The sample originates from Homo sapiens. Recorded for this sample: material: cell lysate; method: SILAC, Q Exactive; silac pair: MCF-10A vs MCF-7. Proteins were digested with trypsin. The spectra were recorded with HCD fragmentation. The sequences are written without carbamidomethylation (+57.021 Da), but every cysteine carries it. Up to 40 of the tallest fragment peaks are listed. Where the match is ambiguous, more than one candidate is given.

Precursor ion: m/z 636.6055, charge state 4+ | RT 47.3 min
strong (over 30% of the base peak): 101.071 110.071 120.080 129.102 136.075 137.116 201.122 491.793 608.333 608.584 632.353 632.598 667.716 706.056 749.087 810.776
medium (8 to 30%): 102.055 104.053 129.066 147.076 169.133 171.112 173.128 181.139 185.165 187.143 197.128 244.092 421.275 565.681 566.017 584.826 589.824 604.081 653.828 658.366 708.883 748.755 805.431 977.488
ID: LGEKDTSLYRPALEELRRQIR
Confidence in the match: fairly high, 90%
Monoisotopic mass: 2542.3980 Da; Intensity explained: 43%; Observed mass: 2542.393 Da
Fragment annotation: Imm-Y (136.08) | y20⁴⁺+i (608.58) | y20⁴⁺ (608.33) | y17³⁺ (706.06) | precursor-NH3⁴⁺ (632.35) | y20³⁺ (810.78) | precursor-NH3⁴⁺+i (632.60) | y18³⁺+i (749.09) | Imm-Q (101.07) | y16³⁺ (667.72) | y6²⁺ (421.28) | Imm-E (102.06) | b2 (171.11) | y18³⁺ (748.76)